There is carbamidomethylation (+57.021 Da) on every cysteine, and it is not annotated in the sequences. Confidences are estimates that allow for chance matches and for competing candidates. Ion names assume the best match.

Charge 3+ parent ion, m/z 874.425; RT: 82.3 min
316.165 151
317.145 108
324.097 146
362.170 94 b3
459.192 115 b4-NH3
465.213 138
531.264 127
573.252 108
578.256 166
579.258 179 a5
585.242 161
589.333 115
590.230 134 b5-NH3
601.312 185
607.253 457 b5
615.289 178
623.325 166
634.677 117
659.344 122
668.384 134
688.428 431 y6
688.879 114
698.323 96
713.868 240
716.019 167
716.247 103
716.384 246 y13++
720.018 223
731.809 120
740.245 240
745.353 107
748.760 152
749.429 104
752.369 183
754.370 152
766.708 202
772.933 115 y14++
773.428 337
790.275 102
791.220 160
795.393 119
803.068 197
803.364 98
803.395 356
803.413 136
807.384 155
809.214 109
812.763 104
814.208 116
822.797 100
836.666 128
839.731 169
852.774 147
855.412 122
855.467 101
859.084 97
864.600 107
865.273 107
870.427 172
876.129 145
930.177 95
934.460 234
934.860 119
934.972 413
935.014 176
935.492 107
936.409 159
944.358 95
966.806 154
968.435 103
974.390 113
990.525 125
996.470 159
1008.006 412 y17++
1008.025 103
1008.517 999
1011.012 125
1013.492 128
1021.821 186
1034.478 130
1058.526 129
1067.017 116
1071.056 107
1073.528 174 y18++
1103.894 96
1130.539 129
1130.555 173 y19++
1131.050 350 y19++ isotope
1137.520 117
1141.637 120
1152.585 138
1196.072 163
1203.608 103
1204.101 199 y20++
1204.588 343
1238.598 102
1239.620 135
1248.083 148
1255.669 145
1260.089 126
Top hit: DVFNMFCYLGPHLSHDPILFAK (90%)
Molecular formula: C123H177N29O31S2 | Calculated mass: 2620.2607 Da | Share of listed intensity explained: 18% | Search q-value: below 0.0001 | Taxon: Homo sapiens | Order taken from the database: D1-V2, F6-Y8, G10-D16, P17-K22

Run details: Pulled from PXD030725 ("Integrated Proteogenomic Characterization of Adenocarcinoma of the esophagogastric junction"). The sample is from Homo sapiens. Recorded for this sample: material: esophagogastric junction tissue. The sample was digested using trypsin. Instrument of acquisition: autoflex.